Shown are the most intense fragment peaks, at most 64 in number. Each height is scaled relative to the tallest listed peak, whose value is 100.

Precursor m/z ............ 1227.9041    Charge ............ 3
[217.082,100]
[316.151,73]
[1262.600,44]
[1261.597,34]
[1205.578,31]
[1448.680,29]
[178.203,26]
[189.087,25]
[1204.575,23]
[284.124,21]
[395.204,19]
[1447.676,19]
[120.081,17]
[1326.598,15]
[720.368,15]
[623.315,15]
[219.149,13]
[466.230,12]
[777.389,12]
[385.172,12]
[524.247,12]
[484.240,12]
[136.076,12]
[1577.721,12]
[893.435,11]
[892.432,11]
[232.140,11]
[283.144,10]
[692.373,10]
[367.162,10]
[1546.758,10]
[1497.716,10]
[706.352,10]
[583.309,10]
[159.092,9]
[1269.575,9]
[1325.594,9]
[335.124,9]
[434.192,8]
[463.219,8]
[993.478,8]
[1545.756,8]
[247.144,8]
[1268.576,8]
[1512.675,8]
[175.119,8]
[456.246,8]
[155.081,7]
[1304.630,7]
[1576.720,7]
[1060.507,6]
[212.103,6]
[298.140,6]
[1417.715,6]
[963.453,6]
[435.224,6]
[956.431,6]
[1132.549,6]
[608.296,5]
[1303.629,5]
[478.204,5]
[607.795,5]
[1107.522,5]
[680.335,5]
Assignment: SEVFYPGETVVHGPGEATALEWGPNTWM[Oxidation]VEYGR
Confidence: 85%
Alternative assignments: none of these (confidence 15%)
Mods: oxidation on M28; Molecular formula: C167H237N41O52S; Monoisotopic mass: 3680.6882 Da; Matched intensity: 69%; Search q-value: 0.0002; Taxon: Mus musculus; Measured neutral mass: 3680.690 Da
Fragment ions: 175.12: y1, 232.14: y2, 395.20: y3, 524.25: y4, 623.32: y5, 956.43: y7, 1268.58: y10, 1325.59: y11, 963.45: y16++, 217.08: b2, 316.15: b3, 463.22: b4, 706.35: y6-CH4SO, 892.43: y7-CH4SO, 993.48: y8-CH4SO, 1107.52: y9-CH4SO, 1204.58: y10-CH4SO, 1261.60: y11-CH4SO, 1576.72: y13-CH4SO, 298.14: b3-H2O, 1447.68: b27-H2O++, 189.09: a2, 435.22: a4, 212.10: int. GPG, 284.12: int. PGE, 385.17: int. PGET, 484.24: int. PGETV, 583.31: int. PGETVV, 120.08: imm(F), 136.08: imm(Y), 159.09: imm(W), 893.44: y7-CH4SO M+1, 1205.58: y10-CH4SO M+1, 1262.60: y11-CH4SO M+1, 1269.58: y10 M+1, 1577.72: y13-CH4SO M+1

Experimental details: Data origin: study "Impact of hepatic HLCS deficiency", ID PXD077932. The biological material was derived from Mus musculus. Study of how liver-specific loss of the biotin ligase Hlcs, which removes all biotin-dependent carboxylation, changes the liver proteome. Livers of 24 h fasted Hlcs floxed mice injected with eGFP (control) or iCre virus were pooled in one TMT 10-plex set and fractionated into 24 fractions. Recorded for this sample: run type: fraction series; material: liver; genotype: Hlcs floxed; time: 24 h fasted; tmt mix: eGFP-injected control and iCre-injected Hlcs liver knockout; fraction: 18. For digestion, trypsin was used. The instrument in this experiment was Orbitrap Fusion Lumos; ions were fragmented by HCD.